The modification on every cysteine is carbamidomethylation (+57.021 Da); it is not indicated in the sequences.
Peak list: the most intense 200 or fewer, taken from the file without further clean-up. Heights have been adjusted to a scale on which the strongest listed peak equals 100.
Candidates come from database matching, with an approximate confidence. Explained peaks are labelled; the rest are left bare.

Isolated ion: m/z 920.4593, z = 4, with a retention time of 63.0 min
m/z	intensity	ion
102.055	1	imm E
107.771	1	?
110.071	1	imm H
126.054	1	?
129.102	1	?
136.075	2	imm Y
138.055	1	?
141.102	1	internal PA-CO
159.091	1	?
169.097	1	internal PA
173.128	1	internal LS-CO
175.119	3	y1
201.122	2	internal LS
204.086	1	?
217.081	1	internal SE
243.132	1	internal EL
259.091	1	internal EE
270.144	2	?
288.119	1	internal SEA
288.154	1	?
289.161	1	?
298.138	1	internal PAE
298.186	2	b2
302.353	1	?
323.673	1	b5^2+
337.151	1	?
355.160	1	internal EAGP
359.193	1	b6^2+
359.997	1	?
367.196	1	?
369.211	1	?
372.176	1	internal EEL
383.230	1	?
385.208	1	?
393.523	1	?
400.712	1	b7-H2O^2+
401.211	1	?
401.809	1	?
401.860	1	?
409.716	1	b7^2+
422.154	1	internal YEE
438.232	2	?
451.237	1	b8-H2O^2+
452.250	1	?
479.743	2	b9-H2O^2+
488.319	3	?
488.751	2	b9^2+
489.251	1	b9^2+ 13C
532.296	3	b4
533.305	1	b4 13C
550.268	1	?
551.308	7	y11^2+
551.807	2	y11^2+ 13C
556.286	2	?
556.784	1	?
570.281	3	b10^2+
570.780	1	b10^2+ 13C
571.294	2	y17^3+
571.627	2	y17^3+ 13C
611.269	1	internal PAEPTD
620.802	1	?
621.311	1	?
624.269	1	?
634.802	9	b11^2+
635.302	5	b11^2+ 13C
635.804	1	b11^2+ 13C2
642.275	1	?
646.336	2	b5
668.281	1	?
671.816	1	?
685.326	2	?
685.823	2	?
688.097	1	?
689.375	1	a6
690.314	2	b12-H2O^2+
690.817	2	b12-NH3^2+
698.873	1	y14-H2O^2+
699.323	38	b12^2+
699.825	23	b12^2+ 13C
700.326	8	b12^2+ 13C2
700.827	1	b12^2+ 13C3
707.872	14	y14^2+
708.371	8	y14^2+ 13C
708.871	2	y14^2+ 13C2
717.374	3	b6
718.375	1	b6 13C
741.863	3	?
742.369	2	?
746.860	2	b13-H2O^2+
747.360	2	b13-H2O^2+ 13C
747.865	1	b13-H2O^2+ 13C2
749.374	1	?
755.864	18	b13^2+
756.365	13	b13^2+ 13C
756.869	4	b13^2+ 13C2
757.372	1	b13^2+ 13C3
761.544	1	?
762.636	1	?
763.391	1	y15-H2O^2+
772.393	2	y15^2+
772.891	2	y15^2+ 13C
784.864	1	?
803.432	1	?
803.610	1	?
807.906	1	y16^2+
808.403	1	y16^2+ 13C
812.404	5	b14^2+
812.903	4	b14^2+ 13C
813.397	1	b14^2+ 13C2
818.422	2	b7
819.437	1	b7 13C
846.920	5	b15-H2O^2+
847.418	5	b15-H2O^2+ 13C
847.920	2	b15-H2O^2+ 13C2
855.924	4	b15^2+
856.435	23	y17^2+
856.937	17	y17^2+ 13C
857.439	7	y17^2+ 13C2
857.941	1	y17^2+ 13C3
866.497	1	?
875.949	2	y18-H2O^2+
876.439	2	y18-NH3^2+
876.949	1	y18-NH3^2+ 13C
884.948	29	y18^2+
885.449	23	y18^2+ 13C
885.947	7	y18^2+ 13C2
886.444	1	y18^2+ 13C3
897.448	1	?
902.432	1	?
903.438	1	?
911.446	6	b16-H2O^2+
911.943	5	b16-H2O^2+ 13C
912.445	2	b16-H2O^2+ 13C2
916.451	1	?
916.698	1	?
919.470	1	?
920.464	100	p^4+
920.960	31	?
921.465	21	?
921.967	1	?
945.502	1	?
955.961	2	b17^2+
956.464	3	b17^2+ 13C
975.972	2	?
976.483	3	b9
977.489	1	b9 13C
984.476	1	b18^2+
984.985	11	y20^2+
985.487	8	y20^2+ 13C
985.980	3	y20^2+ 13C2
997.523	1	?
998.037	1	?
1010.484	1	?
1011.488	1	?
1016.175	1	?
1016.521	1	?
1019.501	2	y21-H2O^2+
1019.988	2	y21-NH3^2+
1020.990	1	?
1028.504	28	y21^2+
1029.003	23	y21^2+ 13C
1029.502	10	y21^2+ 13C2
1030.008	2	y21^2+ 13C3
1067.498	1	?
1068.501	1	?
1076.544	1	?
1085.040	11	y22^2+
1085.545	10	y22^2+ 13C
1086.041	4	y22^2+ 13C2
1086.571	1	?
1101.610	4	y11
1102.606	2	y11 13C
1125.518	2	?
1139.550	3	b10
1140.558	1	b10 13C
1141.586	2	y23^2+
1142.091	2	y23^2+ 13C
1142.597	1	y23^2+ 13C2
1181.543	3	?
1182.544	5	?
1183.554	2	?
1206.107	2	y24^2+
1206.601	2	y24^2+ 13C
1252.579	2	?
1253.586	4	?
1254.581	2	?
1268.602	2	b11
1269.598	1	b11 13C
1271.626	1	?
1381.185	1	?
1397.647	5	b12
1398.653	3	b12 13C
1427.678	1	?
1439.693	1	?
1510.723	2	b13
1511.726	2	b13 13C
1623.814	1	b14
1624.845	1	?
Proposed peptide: [+27.9949]-RLPHNATTGYEELLSEAGPAEPTDSSGALQGGLRR
Chance of being right: 0.70

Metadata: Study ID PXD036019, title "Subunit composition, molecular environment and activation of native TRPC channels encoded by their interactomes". Species listed for the study: Mus musculus and Rattus norvegicus. Recorded for this sample: material: brain plasma membrane-enriched fraction; genotype: TRPC1 knockout; treatment: affinity purification with anti-TRPC1 antibodies (1A+1B); extract: solubilised in ComplexioLyte CL-91. Cleaved with trypsin.